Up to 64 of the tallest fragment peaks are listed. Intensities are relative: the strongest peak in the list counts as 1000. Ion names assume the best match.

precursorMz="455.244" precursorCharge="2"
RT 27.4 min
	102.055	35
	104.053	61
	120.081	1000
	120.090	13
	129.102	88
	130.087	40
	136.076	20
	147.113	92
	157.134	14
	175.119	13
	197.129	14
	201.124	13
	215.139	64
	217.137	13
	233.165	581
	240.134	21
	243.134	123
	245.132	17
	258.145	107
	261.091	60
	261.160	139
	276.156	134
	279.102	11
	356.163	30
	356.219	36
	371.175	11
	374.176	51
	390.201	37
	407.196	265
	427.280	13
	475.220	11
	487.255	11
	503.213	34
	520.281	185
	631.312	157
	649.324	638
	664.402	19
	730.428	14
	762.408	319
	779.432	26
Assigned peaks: 102.055 = immonium E; 104.053 = immonium M; 120.081 = immonium F; 129.102 = y1-H2O; 130.087 = y1-NH3; 147.113 = y1; 215.139 = internal LE-CO; 217.137 = internal IM-CO; 233.165 = a2; 243.134 = internal LE; 245.132 = internal IM; 258.145 = y2-H2O; 261.091 = internal ME; 261.160 = b2; 276.156 = y2; 356.163 = internal EIM-H2O; 356.219 = internal LEI; 374.176 = internal EIM; 390.201 = b3; 407.196 = y3; 520.281 = y4; 631.312 = y5-H2O; 649.324 = y5; 762.408 = y6
Proposed peptides:
* FLEIMEK (0.99)
Modifications: none
Formula: C42H68N8O12S
Calculated mass: 908.4677 Da
Backbone bonds with an ion: 6 of 6
Source protein: YutG/PgpA domain-containing protein (MMP1597, Q6LWV7)
Position in protein: 64-70
Protein's organism: Methanococcus maripaludis
Measured neutral mass: 908.473 Da
Order not fixed by the main ion series: none

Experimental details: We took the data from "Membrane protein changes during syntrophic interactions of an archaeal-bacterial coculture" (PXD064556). Species in the dataset: Nitratidesulfovibrio vulgaris str. Hildenborough and Methanococcus maripaludis S2. Sample conditions: treatment: monoculture; material: whole cells; medium: CCMA medium, anaerobic, 37 °C; time: stationary phase. Protein cleavage by trypsin. Instrument: Orbitrap Exploris 480; fragmentation: HCD.